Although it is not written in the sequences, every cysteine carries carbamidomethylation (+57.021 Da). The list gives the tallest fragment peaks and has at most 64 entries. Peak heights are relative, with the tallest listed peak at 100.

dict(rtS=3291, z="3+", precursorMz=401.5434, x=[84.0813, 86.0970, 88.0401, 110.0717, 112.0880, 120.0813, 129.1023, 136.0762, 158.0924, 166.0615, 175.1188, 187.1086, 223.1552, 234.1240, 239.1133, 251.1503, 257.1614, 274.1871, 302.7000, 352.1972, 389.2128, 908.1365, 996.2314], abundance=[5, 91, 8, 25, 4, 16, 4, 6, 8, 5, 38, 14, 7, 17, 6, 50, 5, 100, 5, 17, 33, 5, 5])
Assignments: 274.1871 is y2, 86.0970 is imm. L/I, 251.1503 is b2, 175.1188 is y1, 389.2128 is y3, 110.0717 is imm. H, 352.1972 is b3, 120.0813 is imm. F, 88.0401 is imm. D, 158.0924 is y1-17, 223.1552 is a2, 239.1133 is int. HT, 257.1614 is y2-17, 112.0880 is imm. R-17
Peptide: LHTFSDLDVR, almost certain
Modified residues: none
Chemical formula: C53H83N15O17
Bonds covered: 5 of 9
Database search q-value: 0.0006
Neutral mass: 1201.608 Da
Order not shown by the fragments: L1-H2, F4-L7

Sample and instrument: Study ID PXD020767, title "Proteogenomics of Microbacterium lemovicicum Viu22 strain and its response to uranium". Species sampled: Microbacterium sp. LEw-1055. The digestion used trypsin. The measurements were made on Q Exactive HF.